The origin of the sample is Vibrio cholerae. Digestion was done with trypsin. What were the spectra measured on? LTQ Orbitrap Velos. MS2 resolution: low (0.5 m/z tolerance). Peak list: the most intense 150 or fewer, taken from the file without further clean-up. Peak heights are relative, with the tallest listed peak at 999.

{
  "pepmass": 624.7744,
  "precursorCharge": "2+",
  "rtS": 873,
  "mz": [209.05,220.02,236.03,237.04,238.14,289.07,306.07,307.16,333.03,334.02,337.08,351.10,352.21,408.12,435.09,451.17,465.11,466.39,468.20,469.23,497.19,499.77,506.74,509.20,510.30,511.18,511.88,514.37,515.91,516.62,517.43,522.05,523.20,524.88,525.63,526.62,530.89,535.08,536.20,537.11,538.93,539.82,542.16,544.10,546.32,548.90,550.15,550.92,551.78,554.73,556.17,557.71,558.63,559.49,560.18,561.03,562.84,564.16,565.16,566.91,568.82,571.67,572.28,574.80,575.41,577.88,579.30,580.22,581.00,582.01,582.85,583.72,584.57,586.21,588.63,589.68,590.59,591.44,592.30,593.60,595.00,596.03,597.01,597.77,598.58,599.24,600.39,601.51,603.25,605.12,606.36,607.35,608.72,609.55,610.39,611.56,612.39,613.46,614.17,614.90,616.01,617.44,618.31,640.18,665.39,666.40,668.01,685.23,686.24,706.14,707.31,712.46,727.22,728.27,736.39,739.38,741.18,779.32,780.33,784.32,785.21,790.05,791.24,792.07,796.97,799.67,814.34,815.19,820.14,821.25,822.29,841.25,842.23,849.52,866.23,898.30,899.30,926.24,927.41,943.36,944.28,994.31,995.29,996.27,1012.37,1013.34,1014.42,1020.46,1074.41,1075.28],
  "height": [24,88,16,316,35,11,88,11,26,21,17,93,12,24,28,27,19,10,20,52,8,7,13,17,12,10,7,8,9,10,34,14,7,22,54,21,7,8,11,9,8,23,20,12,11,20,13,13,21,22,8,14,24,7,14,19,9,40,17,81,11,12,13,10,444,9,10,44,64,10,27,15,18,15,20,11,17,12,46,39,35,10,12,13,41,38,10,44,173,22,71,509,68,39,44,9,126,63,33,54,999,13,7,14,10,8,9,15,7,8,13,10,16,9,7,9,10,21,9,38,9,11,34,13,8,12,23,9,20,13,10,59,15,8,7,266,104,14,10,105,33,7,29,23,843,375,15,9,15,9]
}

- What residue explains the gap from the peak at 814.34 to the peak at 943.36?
  Delta = 129.02; match: glutamate (E) (residue mass 129.04).

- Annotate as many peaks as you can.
  306.07 y2 +MR, 435.09 y3 +E, 564.16 y4 +E, 784.32 y6 +GY, 841.25 y7 +G, 898.30 y8 +G, 1012.37 y9 +N, 575.41 y10^2+ +H, 237.04 b2 +VH, 351.10 b3 +N, 408.12 b4 +G, 814.34 b8, 943.36 b9 +E, 995.29 y9-NH3, 220.02 b2-NH3, 333.03 b3-H2O, 209.05 a2, 616.01 prec-H2O^2+, 352.21 b3 isotope, 565.16 y4 isotope, 785.21 y6 isotope, 815.19 b8 isotope, 842.23 y7 isotope, 899.30 y8 isotope, 944.28 b9 isotope, 996.27 y9-NH3 isotope, 1013.34 y9 isotope

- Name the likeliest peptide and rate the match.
  VHNGGGYEEMR
Confidence: near certain

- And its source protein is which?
  Rhodanese-like domain-containing protein (D6U24_11800, A0A2V4NXU0), residues 108 to 118; it is shared, with other genes numbering 3.

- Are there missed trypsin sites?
  Zero.